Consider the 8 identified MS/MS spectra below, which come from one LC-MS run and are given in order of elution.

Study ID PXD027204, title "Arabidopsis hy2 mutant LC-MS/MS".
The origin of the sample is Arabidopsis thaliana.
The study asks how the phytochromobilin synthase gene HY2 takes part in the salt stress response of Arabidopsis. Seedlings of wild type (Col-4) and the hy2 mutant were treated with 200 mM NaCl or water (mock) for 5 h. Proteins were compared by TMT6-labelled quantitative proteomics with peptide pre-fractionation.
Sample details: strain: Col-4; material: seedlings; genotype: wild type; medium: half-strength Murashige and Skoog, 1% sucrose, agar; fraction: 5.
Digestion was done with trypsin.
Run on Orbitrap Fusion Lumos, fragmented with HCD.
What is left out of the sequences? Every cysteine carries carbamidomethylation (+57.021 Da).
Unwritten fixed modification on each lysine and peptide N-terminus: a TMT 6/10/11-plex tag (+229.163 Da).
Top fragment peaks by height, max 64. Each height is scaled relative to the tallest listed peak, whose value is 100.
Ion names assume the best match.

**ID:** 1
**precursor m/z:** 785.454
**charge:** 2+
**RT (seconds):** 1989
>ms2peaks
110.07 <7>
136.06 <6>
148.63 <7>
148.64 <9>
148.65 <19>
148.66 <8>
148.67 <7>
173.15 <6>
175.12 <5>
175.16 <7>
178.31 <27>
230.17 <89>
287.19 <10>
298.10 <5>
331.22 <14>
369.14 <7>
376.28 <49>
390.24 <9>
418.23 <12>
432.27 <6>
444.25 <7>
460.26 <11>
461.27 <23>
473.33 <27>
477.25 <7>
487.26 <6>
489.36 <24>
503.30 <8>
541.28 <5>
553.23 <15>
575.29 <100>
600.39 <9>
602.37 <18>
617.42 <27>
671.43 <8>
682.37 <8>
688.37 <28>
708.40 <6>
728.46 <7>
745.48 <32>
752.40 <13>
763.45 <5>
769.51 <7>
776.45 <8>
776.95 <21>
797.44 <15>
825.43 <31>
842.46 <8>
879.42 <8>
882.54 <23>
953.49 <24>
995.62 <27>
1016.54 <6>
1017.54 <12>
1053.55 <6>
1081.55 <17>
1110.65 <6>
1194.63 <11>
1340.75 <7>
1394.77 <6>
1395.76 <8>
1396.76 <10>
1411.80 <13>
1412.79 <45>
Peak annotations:
110.07,Imm-H
230.17,intact tag
331.22,b1
376.28,y1
432.27,a2
460.26,b2
477.25,b6++
489.36,y2
541.28,b7++
575.29,b3
600.39,y3-NH3
617.42,y3
688.37,b4
728.46,y4-NH3
745.48,y4
776.45,p-H2O++
776.95,p-NH3++
797.44,a5
825.43,b5
882.54,y5
953.49,b6
995.62,y6
1053.55,a7
1081.55,b7
1110.65,y7
1194.63,b8
First choice: TEDLHQQLK [99%]
Modifications: only the fixed ones
Theoretical neutral mass: 1568.8928 Da
Share of listed intensity explained: 59%
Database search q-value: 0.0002

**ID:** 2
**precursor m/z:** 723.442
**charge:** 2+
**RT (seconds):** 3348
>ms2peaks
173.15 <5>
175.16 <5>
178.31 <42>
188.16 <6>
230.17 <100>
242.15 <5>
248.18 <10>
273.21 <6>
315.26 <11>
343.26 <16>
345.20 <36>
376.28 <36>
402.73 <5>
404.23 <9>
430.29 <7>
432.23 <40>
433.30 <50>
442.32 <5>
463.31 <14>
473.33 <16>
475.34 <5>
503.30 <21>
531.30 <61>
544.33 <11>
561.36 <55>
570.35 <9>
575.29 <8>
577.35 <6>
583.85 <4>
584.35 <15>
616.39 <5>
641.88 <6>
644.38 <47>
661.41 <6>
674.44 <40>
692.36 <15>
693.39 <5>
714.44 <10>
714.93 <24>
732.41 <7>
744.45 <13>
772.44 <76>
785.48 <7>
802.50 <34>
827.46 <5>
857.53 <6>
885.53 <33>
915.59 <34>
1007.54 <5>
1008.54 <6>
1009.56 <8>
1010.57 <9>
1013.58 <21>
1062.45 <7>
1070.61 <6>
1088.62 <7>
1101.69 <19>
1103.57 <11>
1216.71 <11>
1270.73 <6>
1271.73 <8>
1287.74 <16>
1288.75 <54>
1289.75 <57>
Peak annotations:
230.17,intact tag
242.15,int LQ
345.20,b1
376.28,y1
404.23,a2
432.23,b2
433.30,y2
503.30,a3
531.30,b3
544.33,y3-NH3
561.36,y3
616.39,a4
644.38,b4
674.44,y4
714.44,p-H2O++
714.93,p-NH3++
744.45,a5
772.44,b5
785.48,y5-NH3
802.50,y5
857.53,a6
885.53,b6
915.59,y6
1013.58,b7
1070.61,b8
1101.69,y8
First choice: DSVLQIQGK [99%]
Modifications: only the fixed ones
Theoretical neutral mass: 1444.8655 Da
Share of listed intensity explained: 64%
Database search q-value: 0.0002

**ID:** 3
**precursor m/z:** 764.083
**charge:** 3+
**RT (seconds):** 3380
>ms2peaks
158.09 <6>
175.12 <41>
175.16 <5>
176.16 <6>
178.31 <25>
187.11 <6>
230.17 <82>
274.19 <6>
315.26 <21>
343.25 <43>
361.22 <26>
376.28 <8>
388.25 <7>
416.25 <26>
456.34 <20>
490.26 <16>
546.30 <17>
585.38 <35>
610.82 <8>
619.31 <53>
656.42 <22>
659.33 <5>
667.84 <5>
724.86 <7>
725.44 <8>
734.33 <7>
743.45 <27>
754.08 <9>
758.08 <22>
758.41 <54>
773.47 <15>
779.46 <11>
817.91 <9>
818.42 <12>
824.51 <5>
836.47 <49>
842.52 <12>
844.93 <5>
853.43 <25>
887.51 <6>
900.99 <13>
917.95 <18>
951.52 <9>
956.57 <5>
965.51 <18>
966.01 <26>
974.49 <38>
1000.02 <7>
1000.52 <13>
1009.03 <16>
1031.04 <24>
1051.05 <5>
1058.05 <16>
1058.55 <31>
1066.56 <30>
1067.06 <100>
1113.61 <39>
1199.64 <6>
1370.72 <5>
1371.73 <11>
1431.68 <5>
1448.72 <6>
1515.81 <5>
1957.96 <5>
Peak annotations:
158.09,y1-NH3
175.12,y1
187.11,int SV
230.17,intact tag
274.19,y2
315.26,a1
343.25,b1
361.22,y3
456.34,b2
490.26,y4
546.30,y7++
585.38,b3
610.82,y8++
619.31,y5
656.42,b4
659.33,y9-NH3++
667.84,y9++
724.86,y10++
725.44,b5-H2O
734.33,y6
743.45,b5
758.08,p-H2O+++
758.41,p-NH3+++
817.91,y12++
818.42,y12++ iso1
824.51,b6-H2O
836.47,b11++
842.52,b6
853.43,y13++
900.99,b12++
917.95,y14++
956.57,b7
965.51,b13++
966.01,b13++ iso1
974.49,y15++
1000.02,b14-H2O++
1000.52,b14-NH3++
1009.03,b14++
1199.64,b9
1431.68,y10-NH3
1448.72,y10
First choice: LLEASVNNEKDEESVR [99%]
Modifications: only the fixed ones
Theoretical neutral mass: 2289.2218 Da
Share of listed intensity explained: 67%
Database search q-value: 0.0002

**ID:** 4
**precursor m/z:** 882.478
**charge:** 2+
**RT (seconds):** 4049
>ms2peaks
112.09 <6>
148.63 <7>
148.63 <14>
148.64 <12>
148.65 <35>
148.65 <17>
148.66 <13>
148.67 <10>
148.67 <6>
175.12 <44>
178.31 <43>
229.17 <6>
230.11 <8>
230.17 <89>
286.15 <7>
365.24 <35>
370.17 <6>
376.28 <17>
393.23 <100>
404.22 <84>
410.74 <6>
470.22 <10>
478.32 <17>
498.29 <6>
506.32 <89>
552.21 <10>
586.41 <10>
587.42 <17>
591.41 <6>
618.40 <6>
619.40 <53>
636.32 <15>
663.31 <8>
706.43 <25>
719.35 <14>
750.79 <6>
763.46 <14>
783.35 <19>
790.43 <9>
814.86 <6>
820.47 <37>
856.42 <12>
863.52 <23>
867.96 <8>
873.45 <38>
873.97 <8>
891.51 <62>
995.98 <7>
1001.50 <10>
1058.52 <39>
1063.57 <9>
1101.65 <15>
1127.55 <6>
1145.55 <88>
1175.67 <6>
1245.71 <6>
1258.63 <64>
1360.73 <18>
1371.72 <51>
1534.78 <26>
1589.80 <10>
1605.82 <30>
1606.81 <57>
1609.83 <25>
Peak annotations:
112.09,Imm-R-NH3
175.12,y1
230.11,int TQ
230.17,intact tag
286.15,y2-NH3
365.24,a1
393.23,b1
404.22,y3
470.22,int PLSGD
478.32,a2
506.32,b2
591.41,a3
619.40,b3
663.31,y6
706.43,b4
763.46,b5
820.47,b6
856.42,y8-NH3
863.52,a7
873.45,y8
873.97,p-NH3++
891.51,b7
1001.50,y10
1058.52,y11
1101.65,b9
1127.55,y12-H2O
1145.55,y12
1245.71,b11
1258.63,y13
1360.73,b12
1371.72,y14
First choice: YLLSGGAPLSGDTQR [99%]
Modifications: only the fixed ones
Theoretical neutral mass: 1762.9417 Da
Share of listed intensity explained: 69%
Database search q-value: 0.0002

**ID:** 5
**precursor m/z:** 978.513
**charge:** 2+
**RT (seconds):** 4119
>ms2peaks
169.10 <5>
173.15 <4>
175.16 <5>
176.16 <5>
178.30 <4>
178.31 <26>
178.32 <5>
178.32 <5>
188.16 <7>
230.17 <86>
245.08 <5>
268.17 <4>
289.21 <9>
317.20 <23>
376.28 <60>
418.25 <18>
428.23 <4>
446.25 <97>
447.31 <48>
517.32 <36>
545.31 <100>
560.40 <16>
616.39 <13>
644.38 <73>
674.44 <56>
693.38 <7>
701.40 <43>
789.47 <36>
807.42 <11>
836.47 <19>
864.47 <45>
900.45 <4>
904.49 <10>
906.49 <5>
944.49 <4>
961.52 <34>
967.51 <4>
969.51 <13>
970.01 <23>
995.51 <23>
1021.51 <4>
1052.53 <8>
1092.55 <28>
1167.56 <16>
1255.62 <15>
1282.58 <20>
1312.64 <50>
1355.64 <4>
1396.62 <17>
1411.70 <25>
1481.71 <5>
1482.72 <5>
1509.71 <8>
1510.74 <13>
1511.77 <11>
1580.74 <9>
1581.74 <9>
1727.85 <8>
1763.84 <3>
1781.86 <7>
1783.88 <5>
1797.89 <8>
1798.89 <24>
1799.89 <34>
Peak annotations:
230.17,intact tag
289.21,a1
317.20,b1
376.28,y1
418.25,a2
428.23,b2-H2O
446.25,b2
447.31,y2
517.32,a3
545.31,b3
560.40,y3
616.39,a4
644.38,b4
674.44,y4
701.40,b5
789.47,y5
836.47,a6
864.47,b6
904.49,y6
944.49,y7-NH3
961.52,y7
967.51,a7
969.51,p-H2O++
970.01,p-NH3++
995.51,b7
1052.53,b8
1092.55,y8
1167.56,b9
1255.62,y9
1282.58,b10
1312.64,y10
1396.62,b11
1411.70,y11
1481.71,a12
1482.72,a12 iso1
1509.71,b12
1580.74,b13
1581.74,b13 iso1
First choice: SEVVGYMGDDNLAK [99%]
Modifications: only the fixed ones
Theoretical neutral mass: 1955.0076 Da
Share of listed intensity explained: 83%
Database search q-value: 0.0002

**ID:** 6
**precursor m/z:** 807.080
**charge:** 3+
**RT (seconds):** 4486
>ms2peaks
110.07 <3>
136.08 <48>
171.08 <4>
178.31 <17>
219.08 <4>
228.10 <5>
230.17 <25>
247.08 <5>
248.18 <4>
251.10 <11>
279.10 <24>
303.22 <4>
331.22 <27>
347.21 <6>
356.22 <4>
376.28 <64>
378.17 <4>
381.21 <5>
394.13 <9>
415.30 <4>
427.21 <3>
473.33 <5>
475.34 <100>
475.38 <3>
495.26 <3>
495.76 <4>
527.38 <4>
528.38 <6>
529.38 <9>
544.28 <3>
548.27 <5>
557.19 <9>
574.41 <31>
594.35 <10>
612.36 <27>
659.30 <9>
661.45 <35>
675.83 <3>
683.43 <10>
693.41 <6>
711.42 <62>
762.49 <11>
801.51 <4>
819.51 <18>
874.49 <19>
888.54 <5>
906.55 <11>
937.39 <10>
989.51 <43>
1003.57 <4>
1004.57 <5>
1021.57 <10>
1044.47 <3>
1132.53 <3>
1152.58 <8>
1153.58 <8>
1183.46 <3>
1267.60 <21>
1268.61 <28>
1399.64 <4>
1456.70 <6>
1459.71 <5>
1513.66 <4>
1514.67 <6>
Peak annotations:
136.08,Imm-Y
219.08,int DM-CO
230.17,intact tag
247.08,int DM
251.10,int YD-CO
279.10,int YD
303.22,a1
331.22,b1
376.28,y1
378.17,int VYD
381.21,int PPSV
394.13,int DYD
475.34,y2
544.28,int PPSVY
557.19,int YDYD
574.41,y3
594.35,b4-H2O
612.36,b4
659.30,int PPSVYD
661.45,y4
683.43,a5
693.41,b5-H2O
711.42,b5
762.49,y5
801.51,y6-H2O
819.51,y6
874.49,b6
888.54,y7-H2O
906.55,y7
989.51,b7
1003.57,y8-H2O
1021.57,y8
1152.58,b8
1153.58,b8 iso1
1267.60,b9
1268.61,b9 iso1
1513.66,b11
1514.67,b11 iso1
First choice: TPPSVYDYDMDSGTSVVK [99%]
Modifications: only the fixed ones
Theoretical neutral mass: 2418.2030 Da
Share of listed intensity explained: 85%
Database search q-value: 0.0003

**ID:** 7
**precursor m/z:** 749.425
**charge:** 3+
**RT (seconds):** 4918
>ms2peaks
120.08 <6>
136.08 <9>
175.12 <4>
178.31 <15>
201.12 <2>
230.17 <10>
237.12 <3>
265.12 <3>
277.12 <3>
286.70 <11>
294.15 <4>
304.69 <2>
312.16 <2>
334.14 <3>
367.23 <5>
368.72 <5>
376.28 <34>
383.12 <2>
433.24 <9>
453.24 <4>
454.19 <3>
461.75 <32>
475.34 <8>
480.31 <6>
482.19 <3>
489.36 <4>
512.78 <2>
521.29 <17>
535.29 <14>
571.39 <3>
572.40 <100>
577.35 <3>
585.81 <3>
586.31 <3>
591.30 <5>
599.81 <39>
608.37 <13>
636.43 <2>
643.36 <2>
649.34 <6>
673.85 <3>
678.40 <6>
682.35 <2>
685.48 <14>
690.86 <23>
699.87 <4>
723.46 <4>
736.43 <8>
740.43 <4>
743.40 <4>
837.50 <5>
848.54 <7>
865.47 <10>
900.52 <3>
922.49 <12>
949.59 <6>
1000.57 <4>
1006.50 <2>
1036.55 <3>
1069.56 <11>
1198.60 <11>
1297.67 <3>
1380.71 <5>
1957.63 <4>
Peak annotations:
120.08,Imm-F
136.08,Imm-Y
201.12,int VT
230.17,intact tag
237.12,int TY-CO
265.12,int TY
277.12,int FE
286.70,y3++
304.69,b3++
334.14,int EGF
367.23,b1
368.72,b4++
376.28,y1
433.24,b5++
453.24,b6-NH3++
461.75,b6++
475.34,y2
480.31,b2
535.29,b7++
572.40,y3
591.30,b8-NH3++
599.81,b8++
608.37,b3
649.34,b9++
685.48,y4
690.86,b10-H2O++
699.87,b10++
736.43,b4
848.54,y5
865.47,b5
922.49,b6
949.59,y6
1069.56,b7
1198.60,b8
1297.67,b9
1380.71,b10-H2O
First choice: HLQQEGFEVTYLPVK [99%]
Modifications: only the fixed ones
Theoretical neutral mass: 2245.2512 Da
Share of listed intensity explained: 79%
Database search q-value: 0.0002

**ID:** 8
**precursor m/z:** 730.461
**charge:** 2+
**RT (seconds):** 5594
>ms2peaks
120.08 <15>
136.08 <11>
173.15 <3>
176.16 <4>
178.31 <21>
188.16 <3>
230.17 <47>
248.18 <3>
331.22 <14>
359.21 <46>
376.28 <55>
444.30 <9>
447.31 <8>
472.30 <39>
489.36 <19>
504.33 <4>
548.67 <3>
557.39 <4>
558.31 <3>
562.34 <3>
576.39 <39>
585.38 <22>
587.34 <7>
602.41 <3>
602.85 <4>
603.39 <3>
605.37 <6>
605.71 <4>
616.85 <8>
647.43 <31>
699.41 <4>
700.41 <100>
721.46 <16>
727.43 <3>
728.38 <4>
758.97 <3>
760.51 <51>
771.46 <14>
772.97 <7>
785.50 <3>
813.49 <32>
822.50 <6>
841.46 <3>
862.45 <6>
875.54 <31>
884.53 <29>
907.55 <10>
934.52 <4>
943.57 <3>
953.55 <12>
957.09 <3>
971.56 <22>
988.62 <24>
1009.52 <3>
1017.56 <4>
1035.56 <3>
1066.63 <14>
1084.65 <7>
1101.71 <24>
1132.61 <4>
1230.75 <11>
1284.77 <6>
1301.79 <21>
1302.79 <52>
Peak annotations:
230.17,intact tag
331.22,a1
359.21,b1
376.28,y1
444.30,a2
472.30,b2
489.36,y2
557.39,a3
576.39,y3
585.38,b3
647.43,y4
700.41,b4
721.46,p-H2O++
760.51,y5
785.50,a5
813.49,b5
875.54,y6
884.53,b6
943.57,a7
953.55,b7-H2O
971.56,b7
988.62,y7
1066.63,b8-H2O
1084.65,b8
1101.71,y8
First choice: ELLDLASIK [99%]
Modifications: only the fixed ones
Theoretical neutral mass: 1458.9063 Da
Share of listed intensity explained: 71%
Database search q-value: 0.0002
Probable co-eluting peptide: AGATGLAYTFFGDQDAK, 3+, precursor 731.05. Ions: y2 447.31, y3 562.34, b5 587.34, b7 771.46, y6 862.45, b8 934.52, y7 1009.52, b9 1035.56